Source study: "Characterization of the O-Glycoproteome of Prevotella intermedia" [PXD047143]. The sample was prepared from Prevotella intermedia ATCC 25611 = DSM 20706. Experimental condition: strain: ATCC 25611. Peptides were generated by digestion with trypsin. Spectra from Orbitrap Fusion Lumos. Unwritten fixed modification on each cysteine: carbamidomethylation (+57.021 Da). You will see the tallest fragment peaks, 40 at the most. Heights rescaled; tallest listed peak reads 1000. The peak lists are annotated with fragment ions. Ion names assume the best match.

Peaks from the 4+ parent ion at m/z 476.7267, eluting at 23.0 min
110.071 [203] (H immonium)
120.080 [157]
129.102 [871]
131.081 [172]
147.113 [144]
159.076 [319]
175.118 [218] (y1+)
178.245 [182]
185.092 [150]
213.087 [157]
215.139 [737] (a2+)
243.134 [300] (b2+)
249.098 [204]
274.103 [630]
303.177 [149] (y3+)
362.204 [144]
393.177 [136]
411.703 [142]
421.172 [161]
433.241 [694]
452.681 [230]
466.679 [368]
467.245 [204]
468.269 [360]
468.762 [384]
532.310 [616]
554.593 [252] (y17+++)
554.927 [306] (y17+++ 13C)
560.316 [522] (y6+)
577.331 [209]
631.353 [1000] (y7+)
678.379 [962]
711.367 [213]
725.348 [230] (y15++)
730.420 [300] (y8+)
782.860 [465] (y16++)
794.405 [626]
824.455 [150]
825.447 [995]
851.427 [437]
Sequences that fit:
1. IEPDDDGHGTHVAGTVGAR [probable, 90%]
PTMs: none
Share of listed intensity explained: 32%
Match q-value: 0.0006
Apparently also in the isolation window: TGDFVAQSK (2+, m/z 476.74): 147.113: y1+ | 159.076: b2+ | 274.103: b3+ | 362.204: y3+ | 421.172: b4+ | 433.241: y4+ | 532.310: y5+ | 794.405: y7+ | 851.427: y8+